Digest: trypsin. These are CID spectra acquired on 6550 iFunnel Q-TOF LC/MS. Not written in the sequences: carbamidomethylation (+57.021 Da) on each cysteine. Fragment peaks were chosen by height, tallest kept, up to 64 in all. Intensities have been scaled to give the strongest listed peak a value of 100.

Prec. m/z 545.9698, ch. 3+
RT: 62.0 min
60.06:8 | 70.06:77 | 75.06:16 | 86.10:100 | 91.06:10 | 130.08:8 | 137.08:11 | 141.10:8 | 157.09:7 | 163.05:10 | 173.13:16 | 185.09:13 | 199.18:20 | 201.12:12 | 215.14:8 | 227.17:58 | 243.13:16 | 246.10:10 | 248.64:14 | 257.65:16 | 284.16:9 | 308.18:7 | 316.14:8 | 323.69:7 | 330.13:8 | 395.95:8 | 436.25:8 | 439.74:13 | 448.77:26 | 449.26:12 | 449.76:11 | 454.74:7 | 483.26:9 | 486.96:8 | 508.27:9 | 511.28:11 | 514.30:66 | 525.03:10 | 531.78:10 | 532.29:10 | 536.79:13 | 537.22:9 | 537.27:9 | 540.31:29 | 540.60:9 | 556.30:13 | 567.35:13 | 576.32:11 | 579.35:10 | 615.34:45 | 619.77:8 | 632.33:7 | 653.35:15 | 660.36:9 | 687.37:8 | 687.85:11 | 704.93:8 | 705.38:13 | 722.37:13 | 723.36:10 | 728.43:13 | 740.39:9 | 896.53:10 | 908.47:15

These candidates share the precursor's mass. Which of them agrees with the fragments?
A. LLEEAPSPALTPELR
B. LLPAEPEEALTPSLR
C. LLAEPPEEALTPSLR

A.

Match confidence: secure
Assignments: 86.10: imm L/I, 70.06: imm P, 514.30: y4, 227.17: b2, 615.34: y5, 448.77: y8^2+, 199.18: a2, 257.65: y4^2+, 243.13: int LE, 653.35: b6, 908.47: b9, 248.64: y4-H2O^2+, 556.30: b5, 728.43: y6, 185.09: int PS, 722.37: b7-H2O, 576.32: y11^2+, 532.29: y10-NH3^2+, 896.53: y8, 740.39: b7, 215.14: int LT, 330.13: int EEA, 632.33: y12-NH3^2+, 308.18: y5^2+